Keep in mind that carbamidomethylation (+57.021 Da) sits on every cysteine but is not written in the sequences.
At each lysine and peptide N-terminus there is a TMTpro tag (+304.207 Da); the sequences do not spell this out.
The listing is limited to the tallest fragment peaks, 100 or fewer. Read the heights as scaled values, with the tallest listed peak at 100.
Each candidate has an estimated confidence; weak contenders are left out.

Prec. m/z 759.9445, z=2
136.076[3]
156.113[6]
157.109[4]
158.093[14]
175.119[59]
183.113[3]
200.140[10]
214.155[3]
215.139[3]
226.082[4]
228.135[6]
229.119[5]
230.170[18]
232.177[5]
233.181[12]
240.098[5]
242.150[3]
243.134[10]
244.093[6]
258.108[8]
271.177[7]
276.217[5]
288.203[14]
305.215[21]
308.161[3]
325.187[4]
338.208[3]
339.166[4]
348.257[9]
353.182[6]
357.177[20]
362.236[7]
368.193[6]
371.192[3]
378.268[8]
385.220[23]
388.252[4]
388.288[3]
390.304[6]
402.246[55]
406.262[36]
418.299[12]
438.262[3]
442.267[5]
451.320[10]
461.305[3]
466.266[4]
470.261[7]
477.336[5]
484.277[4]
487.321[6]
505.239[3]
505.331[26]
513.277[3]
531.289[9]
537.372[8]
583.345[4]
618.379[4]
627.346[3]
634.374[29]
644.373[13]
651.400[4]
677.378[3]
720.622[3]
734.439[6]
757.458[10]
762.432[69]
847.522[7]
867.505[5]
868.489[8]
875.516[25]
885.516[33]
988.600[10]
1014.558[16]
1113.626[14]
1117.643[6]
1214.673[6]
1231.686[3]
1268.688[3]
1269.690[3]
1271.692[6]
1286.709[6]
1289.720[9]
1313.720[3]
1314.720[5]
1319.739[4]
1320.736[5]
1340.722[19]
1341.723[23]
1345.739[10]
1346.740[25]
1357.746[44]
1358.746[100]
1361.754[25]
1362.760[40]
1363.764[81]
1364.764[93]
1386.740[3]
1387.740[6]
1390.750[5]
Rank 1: ELSQLLENIR
Estimated confidence: 40%
Other candidates: ELSQLLNEIR 30%
Two adjacent residues could be the other way round.
Peak assignments under the best match: 157.109 is y1-H2O+, 158.093 is y1-NH3+, 175.119 is y1+, 271.177 is y2-NH3+, 288.203 is y2+, 305.215 is whole tag, 339.166 is int(LEN-H2O), 357.177 is int(LEN), 385.220 is y3-NH3+, 402.246 is y3+, 406.262 is a1+, 442.267 is int(LSQL), 470.261 is int(LLEN), 484.277 is int(QLLE), 513.277 is y4-H2O+, 531.289 is y4+, 627.346 is y5-NH3+, 634.374 is b3+, 644.373 is y5+, 734.439 is a4+, 757.458 is y6+, 762.432 is b4+, 847.522 is a5+, 867.505 is y7-H2O+, 868.489 is y7-NH3+, 875.516 is b5+, 885.516 is y7+, 988.600 is b6+, 1117.643 is b7+, 1231.686 is b8+

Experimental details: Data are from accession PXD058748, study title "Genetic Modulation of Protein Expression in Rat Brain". Species: Rattus norvegicus. The protein sample was treated with trypsin for digestion. Run on Orbitrap Fusion, fragmented with HCD.